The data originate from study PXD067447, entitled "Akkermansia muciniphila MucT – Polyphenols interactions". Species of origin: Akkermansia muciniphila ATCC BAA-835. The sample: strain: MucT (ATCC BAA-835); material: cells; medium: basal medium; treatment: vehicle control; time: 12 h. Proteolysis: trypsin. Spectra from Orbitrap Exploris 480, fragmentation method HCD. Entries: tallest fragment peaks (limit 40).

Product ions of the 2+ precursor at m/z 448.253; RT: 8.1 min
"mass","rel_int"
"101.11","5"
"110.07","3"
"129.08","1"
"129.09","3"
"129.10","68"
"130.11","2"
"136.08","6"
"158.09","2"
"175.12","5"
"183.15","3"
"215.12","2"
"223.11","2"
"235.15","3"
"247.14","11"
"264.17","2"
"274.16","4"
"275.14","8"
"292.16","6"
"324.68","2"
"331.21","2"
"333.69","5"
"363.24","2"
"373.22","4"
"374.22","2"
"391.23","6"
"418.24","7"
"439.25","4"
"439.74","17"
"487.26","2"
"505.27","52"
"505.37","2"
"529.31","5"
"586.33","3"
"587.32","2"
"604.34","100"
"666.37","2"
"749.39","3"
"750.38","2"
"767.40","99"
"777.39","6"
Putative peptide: KYVSSVGR
Estimated confidence: almost certain
Other possibilities: none close
Mods: none
Formula: C39H66N12O12
Calculated monoisotopic mass: 894.4923 Da
Share of listed intensity explained: 74%
Protein match: Uncharacterized protein (Amuc_2112, B2UPP3)
Location: 755-762
Species: Akkermansia muciniphila
Precursor neutral mass: 894.491 Da
Labelled peaks:
mz,ion
101.11,a1
136.08,immonium Y
158.09,y1-NH3
175.12,y1
215.12,y2-NH3
264.17,a2
274.16,b2-H2O
275.14,b2-NH3
292.16,b2
331.21,y3
363.24,a3
373.22,b3-H2O
391.23,b3
418.24,y4
439.25,precursor-H2O²⁺
439.74,precursor-NH3²⁺
487.26,y5-H2O
505.27,y5
586.33,y6-H2O
604.34,y6
749.39,y7-H2O
750.38,y7-NH3
767.40,y7